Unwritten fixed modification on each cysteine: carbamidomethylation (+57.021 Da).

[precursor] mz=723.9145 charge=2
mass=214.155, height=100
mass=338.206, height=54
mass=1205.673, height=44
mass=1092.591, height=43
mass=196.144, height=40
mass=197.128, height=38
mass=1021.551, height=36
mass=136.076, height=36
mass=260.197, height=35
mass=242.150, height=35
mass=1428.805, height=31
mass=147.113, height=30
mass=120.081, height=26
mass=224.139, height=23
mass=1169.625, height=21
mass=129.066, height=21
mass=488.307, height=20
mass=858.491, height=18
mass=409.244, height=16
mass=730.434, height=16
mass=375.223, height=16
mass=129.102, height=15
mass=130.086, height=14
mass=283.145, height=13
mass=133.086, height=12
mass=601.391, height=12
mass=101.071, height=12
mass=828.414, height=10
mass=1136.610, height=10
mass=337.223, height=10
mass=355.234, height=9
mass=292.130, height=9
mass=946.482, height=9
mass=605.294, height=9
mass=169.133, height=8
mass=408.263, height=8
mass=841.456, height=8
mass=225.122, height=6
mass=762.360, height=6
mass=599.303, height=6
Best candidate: QILAYQELLDIK, 99%
Calculated mass: 1445.8130 Da
Matched intensity: 72%
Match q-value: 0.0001
Residues the ladder does not order: Q1-I2
What each peak is: 214.155 = a2; 338.206 = b3-NH3; 1205.673 = y10; 1092.591 = y9; 1021.551 = y8; 136.076 = imm. Y; 260.197 = y2; 242.150 = b2; 147.113 = y1; 224.139 = b2-H2O; 1169.625 = b10-H2O; 488.307 = y4; 858.491 = y7; 409.244 = b4-NH3; 730.434 = y6; 375.223 = y3; 129.102 = y1-H2O; 130.086 = y1-NH3; 601.391 = y5; 101.071 = a1; 337.223 = b3-H2O; 355.234 = b3; 292.130 = int. YQ; 408.263 = b4-H2O; 225.122 = b2-NH3

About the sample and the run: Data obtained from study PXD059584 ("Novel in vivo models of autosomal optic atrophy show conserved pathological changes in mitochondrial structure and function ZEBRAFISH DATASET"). Origin (species): Danio rerio. Conditions of this sample: material: larval heads. Enzymatic digestion was performed using trypsin. Run on Q Exactive. Where isotope peaks gave a fragment's charge, it was converted to its singly charged m/z.